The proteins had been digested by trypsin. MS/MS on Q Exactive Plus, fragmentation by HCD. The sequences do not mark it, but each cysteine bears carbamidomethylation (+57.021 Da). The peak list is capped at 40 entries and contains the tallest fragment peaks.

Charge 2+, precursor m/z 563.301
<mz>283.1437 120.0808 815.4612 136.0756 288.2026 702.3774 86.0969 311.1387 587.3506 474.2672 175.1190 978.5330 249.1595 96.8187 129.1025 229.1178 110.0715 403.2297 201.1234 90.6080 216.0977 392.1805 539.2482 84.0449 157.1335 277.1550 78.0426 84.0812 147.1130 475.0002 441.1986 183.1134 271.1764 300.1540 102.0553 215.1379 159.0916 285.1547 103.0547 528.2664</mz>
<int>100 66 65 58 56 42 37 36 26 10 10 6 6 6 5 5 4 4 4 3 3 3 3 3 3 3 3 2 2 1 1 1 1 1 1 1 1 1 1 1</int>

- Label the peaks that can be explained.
  y1 +R = 175.1190, y2 +L = 288.2026, y3 +D = 403.2297, y4 +A = 474.2672, y5 +L = 587.3506, y6 +D = 702.3774, y7 +L = 815.4612, y8 +Y = 978.5330, b2 +FY = 311.1387, b4 +LD = 539.2482, y2-17 = 271.1764, a2 = 283.1437, internal-LD-28 = 201.1234, internal-LD = 229.1178, internal-YL-28 = 249.1595, internal-YL = 277.1550, internal-DLA = 300.1540, internal-YLD = 392.1805, immonium L/I = 86.0969, immonium F = 120.0808, immonium Y = 136.0756

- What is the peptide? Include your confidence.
  #1 FYLDLADLR (99%)

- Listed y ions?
  y1, y2, y3, y4, y5, y6, y7 and y8.

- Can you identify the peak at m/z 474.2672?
  m/z 474.2672 corresponds to y4, i.e. the last 4 residues (ADLR), charge 1+.

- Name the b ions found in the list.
  b2 and b4.